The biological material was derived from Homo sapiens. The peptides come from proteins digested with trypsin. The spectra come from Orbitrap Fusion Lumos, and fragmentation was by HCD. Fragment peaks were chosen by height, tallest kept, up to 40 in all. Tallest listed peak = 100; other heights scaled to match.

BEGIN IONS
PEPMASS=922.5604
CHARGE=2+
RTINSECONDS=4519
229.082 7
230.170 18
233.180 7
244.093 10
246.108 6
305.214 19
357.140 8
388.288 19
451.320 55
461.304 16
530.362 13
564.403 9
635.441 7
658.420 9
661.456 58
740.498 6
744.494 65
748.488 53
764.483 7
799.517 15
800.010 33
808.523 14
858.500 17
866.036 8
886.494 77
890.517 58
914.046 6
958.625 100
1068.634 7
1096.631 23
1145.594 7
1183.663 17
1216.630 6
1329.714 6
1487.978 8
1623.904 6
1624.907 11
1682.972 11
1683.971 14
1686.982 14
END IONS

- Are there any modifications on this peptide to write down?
  Yes. Modification(s): acetylation on the N-terminus, a TMTpro tag on K5 and a TMTpro tag on K11.

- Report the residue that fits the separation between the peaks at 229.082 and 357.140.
  Delta = 128.058; match: glutamine (Q) (residue mass 128.059).

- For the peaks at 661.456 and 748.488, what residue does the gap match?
  A difference of 87.032 is observed; it matches serine (S), residue mass 87.032.

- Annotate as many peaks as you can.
  451.320 [y1 +K(tmtpro)]; 564.403 [y2 +L]; 661.456 [y3 +P]; 748.488 [y4 +S]; 958.625 [y6 +PI]; 1487.978 [y8 +PK(tmtpro)]; 744.494 [y8²⁺]; 808.523 [y9²⁺ +Q]; 866.036 [y10²⁺ +D]; 229.082 [b2 +(ac)-AD]; 357.140 [b3 +Q]; 886.494 [b5 +PK(tmtpro)]; 1096.631 [b7 +PI]; 1183.663 [b8 +S]; 799.517 [y9-H2O²⁺]; 800.010 [y9-NH3²⁺]; 858.500 [a5]; 1068.634 [a7]; 914.046 [precursor-NH3²⁺]; 244.093 [DQ internal]; 530.362 [PK(tmtpro) internal]; 658.420 [QPK(tmtpro) internal]; 740.498 [PK(tmtpro)PI internal]; 305.214 [intact tag]

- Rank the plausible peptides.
  1) (ac)-ADQPK(tmtpro)PISPLK(tmtpro), probability 99%

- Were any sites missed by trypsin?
  Zero.

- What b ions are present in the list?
  b2, b3, b5, b7 and b8.

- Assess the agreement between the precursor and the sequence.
  m/z (calc) = 922.5605; error = -0.1 ppm.

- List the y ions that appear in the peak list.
  y1, y2, y3, y4, y6, y8, y9 and y10.